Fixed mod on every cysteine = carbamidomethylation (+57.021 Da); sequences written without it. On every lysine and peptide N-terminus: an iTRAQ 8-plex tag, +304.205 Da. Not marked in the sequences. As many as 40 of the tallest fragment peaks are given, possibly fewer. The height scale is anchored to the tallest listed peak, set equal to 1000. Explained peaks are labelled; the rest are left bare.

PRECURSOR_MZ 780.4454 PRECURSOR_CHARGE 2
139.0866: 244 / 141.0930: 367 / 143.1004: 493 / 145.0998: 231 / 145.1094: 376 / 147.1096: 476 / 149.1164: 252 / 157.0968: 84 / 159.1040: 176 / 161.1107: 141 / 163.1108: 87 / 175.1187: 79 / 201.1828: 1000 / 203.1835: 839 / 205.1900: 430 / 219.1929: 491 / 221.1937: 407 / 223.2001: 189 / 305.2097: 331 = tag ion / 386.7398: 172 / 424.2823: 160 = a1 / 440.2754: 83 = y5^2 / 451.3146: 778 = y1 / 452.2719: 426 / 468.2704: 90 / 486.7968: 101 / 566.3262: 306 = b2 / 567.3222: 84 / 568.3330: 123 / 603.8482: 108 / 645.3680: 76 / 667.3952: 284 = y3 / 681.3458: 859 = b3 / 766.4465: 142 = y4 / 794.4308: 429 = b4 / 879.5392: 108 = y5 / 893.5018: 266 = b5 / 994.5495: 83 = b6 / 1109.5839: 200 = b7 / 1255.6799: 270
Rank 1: FNDLVTDK
Estimated confidence: 0.99
Modified residues: only the fixed ones
Elemental formula: C56[13C]14H114N16[15N]2O21
Calculated mass: 1558.8816 Da
Intensity explained: 34%
Cleavages seen: 6 of 7
Precursor neutral mass: 1558.876 Da

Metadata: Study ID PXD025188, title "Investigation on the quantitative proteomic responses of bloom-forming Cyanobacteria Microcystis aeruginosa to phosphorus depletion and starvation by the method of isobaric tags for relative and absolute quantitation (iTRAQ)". This one is from Microcystis aeruginosa. Sample conditions: strain: FACHB-905; material: cells; medium: BG-11 with varied phosphorus; time: 7 days; mixed conditions: phosphorus 5.4 mg/L (2 replicates), 0.054 mg/L (3 replicates), 0 mg/L (3 replicates); fraction: SCX fraction 8. Digestion: trypsin. Instrument and fragmentation method: Q Exactive HF, HCD.